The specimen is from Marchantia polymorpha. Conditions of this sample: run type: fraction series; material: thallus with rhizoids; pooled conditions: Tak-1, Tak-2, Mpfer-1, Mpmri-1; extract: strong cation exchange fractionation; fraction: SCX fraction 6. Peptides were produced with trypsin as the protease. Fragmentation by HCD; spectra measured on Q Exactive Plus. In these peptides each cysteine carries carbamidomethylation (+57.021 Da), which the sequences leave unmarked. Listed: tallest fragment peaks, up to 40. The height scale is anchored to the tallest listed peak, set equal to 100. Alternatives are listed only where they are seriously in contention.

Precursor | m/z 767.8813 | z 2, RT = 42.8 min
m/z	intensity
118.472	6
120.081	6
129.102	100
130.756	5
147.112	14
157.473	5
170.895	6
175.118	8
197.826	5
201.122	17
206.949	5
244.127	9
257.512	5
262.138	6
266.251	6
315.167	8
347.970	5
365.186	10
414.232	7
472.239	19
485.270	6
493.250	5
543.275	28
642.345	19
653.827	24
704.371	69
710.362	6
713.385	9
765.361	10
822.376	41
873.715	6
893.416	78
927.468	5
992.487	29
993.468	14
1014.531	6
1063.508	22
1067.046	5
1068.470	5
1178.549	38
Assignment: DLKDAVAGGNTQSMK [secure]
Elemental formula: C62H107N19O24S; Calculated monoisotopic mass: 1533.7457 Da; Mass error: +1.5 ppm
Matched peaks:
147.11 → y1
365.19 → y3
493.25 → y4
765.36 → y7
822.38 → y8
893.42 → y9
992.49 → y10
1063.51 → y11
1178.55 → y12
653.83 → y13 2+
710.36 → y14 2+
472.24 → b4
543.28 → b5
642.35 → b6
713.39 → b7
129.10 → y1-H2O
201.12 → a2
244.13 → KD internal
315.17 → KDA internal